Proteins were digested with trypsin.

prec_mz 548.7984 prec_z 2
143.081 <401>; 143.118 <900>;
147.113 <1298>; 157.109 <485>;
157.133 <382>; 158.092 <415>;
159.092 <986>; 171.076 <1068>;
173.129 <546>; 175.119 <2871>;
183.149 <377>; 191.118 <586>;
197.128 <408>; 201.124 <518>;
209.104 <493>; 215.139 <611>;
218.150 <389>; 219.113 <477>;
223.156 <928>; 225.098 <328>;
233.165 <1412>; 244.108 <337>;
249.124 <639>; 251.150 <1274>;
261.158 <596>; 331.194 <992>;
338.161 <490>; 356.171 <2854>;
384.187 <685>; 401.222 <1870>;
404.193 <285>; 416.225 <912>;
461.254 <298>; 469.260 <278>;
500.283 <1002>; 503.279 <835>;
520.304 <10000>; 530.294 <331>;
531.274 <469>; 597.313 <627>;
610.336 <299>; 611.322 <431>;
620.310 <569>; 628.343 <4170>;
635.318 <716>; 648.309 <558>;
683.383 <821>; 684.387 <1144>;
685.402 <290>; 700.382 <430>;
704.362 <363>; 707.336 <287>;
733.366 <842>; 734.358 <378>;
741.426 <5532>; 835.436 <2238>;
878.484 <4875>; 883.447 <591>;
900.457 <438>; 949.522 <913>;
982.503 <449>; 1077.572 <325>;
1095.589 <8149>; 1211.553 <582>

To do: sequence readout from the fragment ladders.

From precursor m/z 548.7984 and charge 2+, the neutral mass comes to 1095.582 Da.

From the C-terminus, the y series, with water plus one proton (19.018) as its origin:
y1 175.119: +156.101 = R
y? 500.283: +325.164 = an unresolved gap
y? 628.343: +128.060 = Q
y? 741.426: +113.083 = L/I
y? 878.484: +137.058 = H
y? 949.522: +71.038 = A
Subtract the last y ion from the whole peptide (MH+): 147.07 = F

With a proton (1.007) as the starting point, the b ladder from the N-terminus reads:
b2 219.113: +218.106 = a mass that would fit A + F
b3 356.171: +137.058 = H
b4 469.260: +113.089 = L/I
b5 597.313: +128.053 = Q

What the steps support is FAHLQ<gap 325.164>R; they leave the rest open. Any L could be I.

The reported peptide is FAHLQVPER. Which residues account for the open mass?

- VPE: calculated 325.164, observed 325.164
Peptide mass: 1095.583 Da (calculated).

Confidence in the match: very strong
Assignments: 157.109 [y1-18], 158.092 [y1-17], 175.119 [y1], 191.118 [a2], 219.113 [b2], 338.161 [b3-18], 356.171 [b3], 384.187 [y3-17], 469.260 [b4], 500.283 [y4], 597.313 [b5], 610.336 [y5-18], 628.343 [y5], 741.426 [y6], 878.484 [y7], 949.522 [y8]